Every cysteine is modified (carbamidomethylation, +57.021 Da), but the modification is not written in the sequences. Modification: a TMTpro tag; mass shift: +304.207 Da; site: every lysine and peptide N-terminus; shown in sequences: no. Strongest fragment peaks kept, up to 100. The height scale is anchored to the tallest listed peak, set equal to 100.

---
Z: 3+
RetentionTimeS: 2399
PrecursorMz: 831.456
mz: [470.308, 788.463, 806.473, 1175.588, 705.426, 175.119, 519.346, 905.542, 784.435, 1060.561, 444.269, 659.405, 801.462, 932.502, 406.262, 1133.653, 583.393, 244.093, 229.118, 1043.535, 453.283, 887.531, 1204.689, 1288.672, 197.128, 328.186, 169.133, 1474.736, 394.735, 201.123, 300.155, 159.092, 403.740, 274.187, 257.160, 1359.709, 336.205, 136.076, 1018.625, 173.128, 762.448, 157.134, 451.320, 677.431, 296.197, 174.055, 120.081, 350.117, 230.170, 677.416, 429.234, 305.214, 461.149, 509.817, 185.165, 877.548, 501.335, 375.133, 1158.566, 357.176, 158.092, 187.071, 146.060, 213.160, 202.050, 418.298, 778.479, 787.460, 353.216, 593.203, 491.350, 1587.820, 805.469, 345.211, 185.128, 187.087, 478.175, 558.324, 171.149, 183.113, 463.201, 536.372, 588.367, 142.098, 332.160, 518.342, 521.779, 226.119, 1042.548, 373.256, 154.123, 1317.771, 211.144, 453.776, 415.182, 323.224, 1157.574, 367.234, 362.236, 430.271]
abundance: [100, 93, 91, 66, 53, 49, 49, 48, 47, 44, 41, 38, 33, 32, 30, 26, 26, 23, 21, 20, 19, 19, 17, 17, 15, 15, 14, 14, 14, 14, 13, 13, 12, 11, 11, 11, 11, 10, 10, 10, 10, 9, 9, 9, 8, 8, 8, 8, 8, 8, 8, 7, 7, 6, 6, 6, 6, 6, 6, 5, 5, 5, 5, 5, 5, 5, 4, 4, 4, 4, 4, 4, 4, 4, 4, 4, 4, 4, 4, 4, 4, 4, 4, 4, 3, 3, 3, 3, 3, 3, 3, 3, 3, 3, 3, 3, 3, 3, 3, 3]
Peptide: TLWTILDVTDQM[Oxidation]WVPVVR (90%)
Modifications: oxidation on M12; Formula: C109[13C]7H183N25[15N]2O31S; Calculated monoisotopic mass: 2491.3470 Da; Matched intensity: 39%; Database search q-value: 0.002; Species: Mus musculus; Neutral mass: 2491.346 Da; Residues the ladder does not order: I5-V14
Fragment matches: {"y1-NH3": 158.092, "imm. W": 159.092, "y1": 175.119, "y2-NH3": 257.160, "y2": 274.187, "int VPV": 296.197, "whole tag": 305.214, "int LDV": 328.186, "y3": 373.256, "b1": 406.262, "int LDVT": 429.234, "y4-NH3": 453.283, "y4": 470.308, "a2": 491.350, "b2-H2O": 501.335, "b2": 519.346, "a3": 677.431, "b3": 705.426, "a4": 778.479, "b4-H2O": 788.463, "b4": 806.473}

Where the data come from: Source species: Mus musculus. The sample: strain: C57BL/6J; material: embryonic heart ventricle; time: embryonic day 15.5; multiplexed genotypes: wild type and homozygous Actn2 p.Met228Thr (6 each). The digesting enzyme was trypsin. The mass spectrometer was Q Exactive HF.